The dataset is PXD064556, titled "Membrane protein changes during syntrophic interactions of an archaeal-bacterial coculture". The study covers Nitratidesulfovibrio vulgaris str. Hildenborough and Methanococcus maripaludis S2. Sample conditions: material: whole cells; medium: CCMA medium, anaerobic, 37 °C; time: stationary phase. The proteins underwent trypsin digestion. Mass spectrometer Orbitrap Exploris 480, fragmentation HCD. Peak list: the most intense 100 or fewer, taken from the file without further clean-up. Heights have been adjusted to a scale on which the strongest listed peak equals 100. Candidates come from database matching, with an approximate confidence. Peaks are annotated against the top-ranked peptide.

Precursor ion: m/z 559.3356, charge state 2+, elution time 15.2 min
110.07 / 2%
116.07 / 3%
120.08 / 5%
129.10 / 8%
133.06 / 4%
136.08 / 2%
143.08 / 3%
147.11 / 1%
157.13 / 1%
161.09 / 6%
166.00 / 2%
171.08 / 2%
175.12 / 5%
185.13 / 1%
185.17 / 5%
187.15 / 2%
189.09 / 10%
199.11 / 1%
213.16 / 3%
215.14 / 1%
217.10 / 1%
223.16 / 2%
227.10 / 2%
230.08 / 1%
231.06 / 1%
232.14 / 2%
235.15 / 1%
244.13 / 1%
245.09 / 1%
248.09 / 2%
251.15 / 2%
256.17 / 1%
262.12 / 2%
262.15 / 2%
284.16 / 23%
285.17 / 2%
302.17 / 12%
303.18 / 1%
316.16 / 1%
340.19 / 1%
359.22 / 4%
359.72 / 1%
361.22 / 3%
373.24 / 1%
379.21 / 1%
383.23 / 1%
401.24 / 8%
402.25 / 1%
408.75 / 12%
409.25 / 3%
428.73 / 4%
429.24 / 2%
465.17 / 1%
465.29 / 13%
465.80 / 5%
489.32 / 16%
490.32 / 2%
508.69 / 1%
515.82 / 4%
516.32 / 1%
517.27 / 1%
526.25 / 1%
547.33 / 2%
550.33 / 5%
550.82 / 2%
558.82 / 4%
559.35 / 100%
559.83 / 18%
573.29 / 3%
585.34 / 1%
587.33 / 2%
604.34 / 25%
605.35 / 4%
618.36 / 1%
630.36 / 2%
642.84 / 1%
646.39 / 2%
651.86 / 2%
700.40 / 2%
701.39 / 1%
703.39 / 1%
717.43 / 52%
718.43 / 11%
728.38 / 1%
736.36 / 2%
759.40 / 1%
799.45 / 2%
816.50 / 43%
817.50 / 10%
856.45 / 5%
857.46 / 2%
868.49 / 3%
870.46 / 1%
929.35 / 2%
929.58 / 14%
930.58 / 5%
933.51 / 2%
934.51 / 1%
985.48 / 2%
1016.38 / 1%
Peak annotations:
175.12  y1 +R
262.15  y2 +S
361.22  y3 +V
489.32  y4 +K
604.34  y5 +D
717.43  y6 +L
359.22  y6++
816.50  y7 +V
408.75  y7++
929.58  y8 +I
465.29  y8++
515.82  y9++ +T
189.09  b2 +ST
302.17  b3 +I
401.24  b4 +V
700.40  y6-NH3
171.08  b2-H2O
284.16  b3-H2O
383.23  b4-H2O
161.09  a2
373.24  a4
550.33  precursor-H2O++
550.82  precursor-NH3++
185.17  IV-CO internal
187.15  TI-CO internal
213.16  IV internal
215.14  TI internal
244.13  DK internal
285.17  b3-H2O isotope
303.18  b3 isotope
359.72  y6++ isotope
402.25  b4 isotope
409.25  y7++ isotope
465.80  y8++ isotope
490.32  y4 isotope
516.32  y9++ isotope
605.35  y5 isotope
718.43  y6 isotope
817.50  y7 isotope
930.58  y8 isotope
First choice: STIVLDKVSR
Confidence in the match: near certain, 99%
Elemental formula: C48H88N14O16
Error: +5.7 ppm
Protein's organism: Nitratidesulfovibrio vulgaris
Order not fixed by the main ion series: none